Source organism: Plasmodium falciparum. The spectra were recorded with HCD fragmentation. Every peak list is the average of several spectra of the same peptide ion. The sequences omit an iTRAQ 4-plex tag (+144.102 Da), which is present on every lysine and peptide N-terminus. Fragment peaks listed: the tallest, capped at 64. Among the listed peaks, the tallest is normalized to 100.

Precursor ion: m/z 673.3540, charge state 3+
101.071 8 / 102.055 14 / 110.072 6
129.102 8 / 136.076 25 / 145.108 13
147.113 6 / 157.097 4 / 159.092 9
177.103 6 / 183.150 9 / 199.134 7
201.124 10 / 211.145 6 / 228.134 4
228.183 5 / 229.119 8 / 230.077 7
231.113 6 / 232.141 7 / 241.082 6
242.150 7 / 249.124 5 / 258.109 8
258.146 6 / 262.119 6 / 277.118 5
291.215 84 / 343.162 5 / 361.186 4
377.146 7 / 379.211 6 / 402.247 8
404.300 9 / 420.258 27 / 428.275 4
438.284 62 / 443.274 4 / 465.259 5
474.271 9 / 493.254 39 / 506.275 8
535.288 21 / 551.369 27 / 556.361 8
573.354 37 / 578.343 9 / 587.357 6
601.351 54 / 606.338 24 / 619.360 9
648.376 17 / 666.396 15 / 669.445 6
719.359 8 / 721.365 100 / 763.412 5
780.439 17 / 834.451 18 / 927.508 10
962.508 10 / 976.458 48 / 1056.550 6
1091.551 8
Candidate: SFNLDLQEFNDLFK
Confidence in the match: near certain
Other contenders: nothing close
Modified residues: only the fixed ones
Elemental formula: C88[13C]6H140N20[15N]2O27
Explained intensity: 60%
Cleavages seen: 13 of 13
Stretches of unproven order: none
Matched peaks: 101.071 -> immonium Q, 102.055 -> immonium E, 145.108 -> cleaved tag, 201.124 -> internal LD-CO, 228.134 -> internal NL, 229.119 -> internal LD, 230.077 -> internal ND, 232.141 -> b1+, 242.150 -> internal LQ, 249.124 -> internal EF-CO, 258.109 -> internal QE, 262.119 -> internal FN, 277.118 -> internal EF, 291.215 -> y1+, 343.162 -> internal NLD, 377.146 -> internal FND, 379.211 -> b2+, 438.284 -> y2+, 465.259 -> a3+, 493.254 -> b3+, 551.369 -> y3+, 578.343 -> a4+, 606.338 -> b4+, 648.376 -> y4-H2O+, 666.396 -> y4+, 721.365 -> b5+, 763.412 -> y11++, 780.439 -> y5+, 834.451 -> b6+, 927.508 -> y6+, 962.508 -> b7+, 1056.550 -> y7+, 1091.551 -> b8+